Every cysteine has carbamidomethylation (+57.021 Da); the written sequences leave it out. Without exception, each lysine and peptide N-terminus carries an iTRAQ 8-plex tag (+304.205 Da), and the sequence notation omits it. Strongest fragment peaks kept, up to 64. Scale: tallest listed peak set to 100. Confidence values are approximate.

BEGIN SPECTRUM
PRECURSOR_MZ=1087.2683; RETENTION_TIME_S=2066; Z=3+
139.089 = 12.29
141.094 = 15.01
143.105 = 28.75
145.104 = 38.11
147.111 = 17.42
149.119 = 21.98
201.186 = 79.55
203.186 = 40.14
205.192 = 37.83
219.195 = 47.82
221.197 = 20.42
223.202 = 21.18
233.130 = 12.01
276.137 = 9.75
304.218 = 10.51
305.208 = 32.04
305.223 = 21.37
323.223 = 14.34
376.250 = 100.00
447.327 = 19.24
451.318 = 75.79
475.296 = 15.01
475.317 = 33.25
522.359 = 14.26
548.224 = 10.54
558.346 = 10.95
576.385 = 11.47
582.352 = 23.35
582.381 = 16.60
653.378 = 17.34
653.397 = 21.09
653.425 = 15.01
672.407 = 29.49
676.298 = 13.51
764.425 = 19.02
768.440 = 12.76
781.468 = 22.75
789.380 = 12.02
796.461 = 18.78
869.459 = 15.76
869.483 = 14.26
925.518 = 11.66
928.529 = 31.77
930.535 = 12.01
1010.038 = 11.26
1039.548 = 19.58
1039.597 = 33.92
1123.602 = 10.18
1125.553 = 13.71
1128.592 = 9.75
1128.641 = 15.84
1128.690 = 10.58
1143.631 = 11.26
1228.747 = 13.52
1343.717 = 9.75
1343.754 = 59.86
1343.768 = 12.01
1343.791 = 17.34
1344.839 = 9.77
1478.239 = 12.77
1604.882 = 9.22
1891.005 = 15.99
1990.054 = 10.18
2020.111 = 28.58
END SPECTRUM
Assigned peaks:
451.318: y(1) +K
582.352: y(2) +M
653.397: y(3) +A
781.468: y(4) +Q
928.529: y(5) +F
1128.641: y(7) +SL
376.250: b(1) +A
475.317: b(2) +V
796.461: b(5) +TGY
1228.747: b(6) +K
1343.768: b(7) +D
1891.005: b(12)
1010.038: b(13)++ +Q
764.425: y(4)-NH3
558.346: b(3)-H2O
447.327: a(2)
676.298: int. PYTGEQ
Putative IDs:
  AVTGYKDPYTGEQISLFQAMK (99%)
Mods: only the fixed ones | Monoisotopic mass: 3258.7727 Da | Bond coverage: 13 of 20 | Organism: Felis catus | Measured neutral mass: 3258.783 Da | Residues whose order the peaks leave open: T3-Y5, P8-E12, S15-L16

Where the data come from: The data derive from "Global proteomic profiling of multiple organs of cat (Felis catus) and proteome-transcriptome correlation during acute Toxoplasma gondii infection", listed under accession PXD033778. Sample source (organism): Felis catus. Experimental condition: time: 7 days post-infection. Proteolysis was carried out with trypsin. Instrument for these spectra: TripleTOF 5600.